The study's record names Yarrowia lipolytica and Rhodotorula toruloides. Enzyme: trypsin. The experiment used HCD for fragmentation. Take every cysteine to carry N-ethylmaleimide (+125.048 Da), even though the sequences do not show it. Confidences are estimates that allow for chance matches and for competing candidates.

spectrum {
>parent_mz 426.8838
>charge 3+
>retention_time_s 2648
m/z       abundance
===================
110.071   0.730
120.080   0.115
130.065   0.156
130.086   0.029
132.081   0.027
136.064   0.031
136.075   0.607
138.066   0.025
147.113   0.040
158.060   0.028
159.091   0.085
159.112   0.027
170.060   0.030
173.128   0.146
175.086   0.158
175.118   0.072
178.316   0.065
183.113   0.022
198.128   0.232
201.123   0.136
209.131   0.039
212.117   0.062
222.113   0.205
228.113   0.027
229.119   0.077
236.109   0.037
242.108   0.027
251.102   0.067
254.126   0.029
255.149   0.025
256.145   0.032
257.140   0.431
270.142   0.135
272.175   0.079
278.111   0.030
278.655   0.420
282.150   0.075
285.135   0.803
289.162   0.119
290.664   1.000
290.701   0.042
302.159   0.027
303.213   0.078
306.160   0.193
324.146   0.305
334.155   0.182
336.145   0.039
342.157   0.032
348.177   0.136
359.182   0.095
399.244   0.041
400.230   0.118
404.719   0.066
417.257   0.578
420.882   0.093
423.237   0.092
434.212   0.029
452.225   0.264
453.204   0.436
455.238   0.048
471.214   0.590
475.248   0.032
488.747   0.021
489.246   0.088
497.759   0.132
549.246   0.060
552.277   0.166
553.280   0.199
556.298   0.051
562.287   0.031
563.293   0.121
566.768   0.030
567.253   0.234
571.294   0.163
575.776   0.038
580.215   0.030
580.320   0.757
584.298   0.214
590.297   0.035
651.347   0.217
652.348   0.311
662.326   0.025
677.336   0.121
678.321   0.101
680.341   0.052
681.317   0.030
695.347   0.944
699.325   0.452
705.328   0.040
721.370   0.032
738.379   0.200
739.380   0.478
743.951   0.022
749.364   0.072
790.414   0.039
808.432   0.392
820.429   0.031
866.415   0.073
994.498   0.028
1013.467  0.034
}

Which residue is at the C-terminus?
Lysine, K.

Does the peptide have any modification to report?
None to report.

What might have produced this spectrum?
  HFWLDYNRK - confident

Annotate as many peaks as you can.
110.071 -> imm(H), 120.080 -> imm(F), 130.086 -> y1-NH3, 136.075 -> imm(Y), 147.113 -> y1, 159.091 -> imm(W), 201.123 -> internal LD-CO, 209.131 -> y3 2+, 229.119 -> internal LD, 236.109 -> b3 2+, 257.140 -> a2, 278.111 -> internal YN, 282.150 -> y4-NH3 2+, 285.135 -> b2, 290.664 -> y4 2+, 303.213 -> y2, 306.160 -> internal FW-CO, 334.155 -> internal FW, 348.177 -> y5 2+, 399.244 -> y3-H2O, 400.230 -> y3-NH3, 404.719 -> y6 2+, 417.257 -> y3, 420.882 -> precursor-H2O 3+, 434.212 -> internal YNR, 453.204 -> b3-H2O, 471.214 -> b3, 489.246 -> y7-NH3 2+, 497.759 -> y7 2+, 562.287 -> y8-H2O 2+, 563.293 -> y4-NH3, 566.768 -> b8 2+, 571.294 -> y8 2+, 580.320 -> y4, 584.298 -> b4, 677.336 -> y5-H2O, 678.321 -> y5-NH3, 681.317 -> b5-H2O, 695.347 -> y5, 699.325 -> b5, 790.414 -> y6-H2O, 808.432 -> y6

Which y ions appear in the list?
y1, y2, y3, y4, y5, y6, y7 and y8.

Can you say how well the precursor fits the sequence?
The computed m/z is 426.8841; the error is therefore -0.8 ppm.